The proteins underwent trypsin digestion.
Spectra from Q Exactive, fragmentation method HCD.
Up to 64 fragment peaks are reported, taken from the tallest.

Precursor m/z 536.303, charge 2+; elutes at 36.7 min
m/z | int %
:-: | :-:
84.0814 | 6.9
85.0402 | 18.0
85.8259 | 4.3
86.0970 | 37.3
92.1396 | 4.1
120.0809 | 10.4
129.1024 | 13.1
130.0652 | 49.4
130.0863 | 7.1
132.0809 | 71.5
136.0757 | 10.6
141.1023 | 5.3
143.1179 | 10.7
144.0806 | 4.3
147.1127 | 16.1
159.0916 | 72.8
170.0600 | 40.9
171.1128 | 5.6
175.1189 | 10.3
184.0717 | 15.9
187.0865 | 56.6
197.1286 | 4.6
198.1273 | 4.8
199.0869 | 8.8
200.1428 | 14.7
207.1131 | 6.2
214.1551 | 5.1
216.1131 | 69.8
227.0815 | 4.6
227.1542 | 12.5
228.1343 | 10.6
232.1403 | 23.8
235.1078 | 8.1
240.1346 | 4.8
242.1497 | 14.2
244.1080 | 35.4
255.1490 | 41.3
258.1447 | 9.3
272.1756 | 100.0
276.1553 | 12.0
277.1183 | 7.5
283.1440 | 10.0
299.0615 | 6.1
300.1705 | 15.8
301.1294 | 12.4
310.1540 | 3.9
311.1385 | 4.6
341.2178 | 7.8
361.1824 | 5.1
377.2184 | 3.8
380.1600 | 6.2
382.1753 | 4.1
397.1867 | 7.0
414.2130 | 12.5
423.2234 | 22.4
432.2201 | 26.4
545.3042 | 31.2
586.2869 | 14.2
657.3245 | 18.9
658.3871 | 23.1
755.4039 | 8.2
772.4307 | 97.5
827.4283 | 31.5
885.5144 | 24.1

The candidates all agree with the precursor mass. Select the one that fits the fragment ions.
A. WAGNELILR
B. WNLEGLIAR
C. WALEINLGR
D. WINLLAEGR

Answer: D
b and y ions matched: 2 for A, 5 for B, 3 for C and 10 for D.

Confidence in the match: 0.99
Assignments: 272.18 a2 | 772.43 y7 | 159.09 immonium W | 86.10 immonium L/I | 545.30 y5 | 432.22 y4 | 885.51 y8 | 232.14 y2 | 658.39 y6 | 300.17 b2 | 414.21 b3 | 175.12 y1 | 755.40 y7-NH3 | 341.22 internal-INL | 397.19 b3-NH3 | 361.18 y3